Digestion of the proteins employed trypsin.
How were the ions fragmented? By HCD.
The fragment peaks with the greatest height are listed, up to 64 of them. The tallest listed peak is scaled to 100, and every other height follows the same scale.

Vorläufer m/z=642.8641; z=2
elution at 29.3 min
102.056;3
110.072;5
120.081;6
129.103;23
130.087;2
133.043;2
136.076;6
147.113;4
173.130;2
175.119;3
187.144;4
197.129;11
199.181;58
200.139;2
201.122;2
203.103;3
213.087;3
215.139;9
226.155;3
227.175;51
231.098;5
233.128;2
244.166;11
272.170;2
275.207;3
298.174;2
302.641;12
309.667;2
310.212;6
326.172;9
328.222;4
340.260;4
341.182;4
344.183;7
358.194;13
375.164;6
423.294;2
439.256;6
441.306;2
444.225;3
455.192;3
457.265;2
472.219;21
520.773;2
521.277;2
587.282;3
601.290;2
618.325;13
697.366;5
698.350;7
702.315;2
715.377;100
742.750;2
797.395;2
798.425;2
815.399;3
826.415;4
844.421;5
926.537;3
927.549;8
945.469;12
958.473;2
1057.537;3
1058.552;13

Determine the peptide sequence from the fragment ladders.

The precursor is at m/z 642.8641, its charge is 2+, and its neutral mass is 1283.714 Da.

y series read C-terminus first; origin at water plus a proton (19.018):
y1 147.113: +128.095 = K
y2 244.166: +97.053 = P
y4 521.277: +277.111 = a gap (could be N + Y, in either order)
y5 618.325: +97.048 = P
y6 715.377: +97.052 = P
y7 844.421: +129.044 = E
y8 945.469: +101.048 = T
y9 1058.552: +113.083 = L/I
Last y ion to whole peptide (MH+): 226.17 = a gap consistent with L/I + L/I

b series from the N-terminal end, starting value H+ (1.007):
b2 227.175: +226.168 = a gap consistent with L/I + L/I
b3 340.260: +113.085 = L/I
b4 441.306: +101.046 = T

Partial sequence: {226.168}LTEPP{277.111}PK. I and L are not distinguished.

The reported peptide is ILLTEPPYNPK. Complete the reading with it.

IL weighs 226.168, for the gap of 226.168.
YN weighs 277.106, for the gap of 277.111.
Whole peptide: calculated 1283.713 Da, measured 1283.714.

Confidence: 99%
Annotation: 102.06 [E immonium] | 129.10 [y1-H2O] | 130.09 [y1-NH3] | 136.08 [Y immonium] | 147.11 [y1] | 187.14 [internal LT-CO] | 197.13 [internal LT-H2O] | 199.18 [a2] | 203.10 [internal TE-CO] | 213.09 [internal TE-H2O] | 215.14 [internal LT] | 226.16 [y2-H2O] | 227.18 [b2] | 231.10 [internal TE] | 244.17 [y2] | 309.67 [y5²⁺] | 310.21 [internal LLT-H2O] | 326.17 [internal LTE-H2O] | 328.22 [internal LLT] | 340.26 [b3] | 341.18 [y3-NH3] | 344.18 [internal LTE] | 358.19 [y6²⁺] | 375.16 [internal PYN] | 423.29 [b4-H2O] | 441.31 [b4] | 457.27 [internal LLTE] | 472.22 [internal PPYN] | 520.77 [y9-H2O²⁺] | 521.28 [y4] | 618.33 [y5] | 698.35 [y6-NH3] | 715.38 [y6] | 826.42 [y7-H2O] | 844.42 [y7] | 945.47 [y8] | 1058.55 [y9]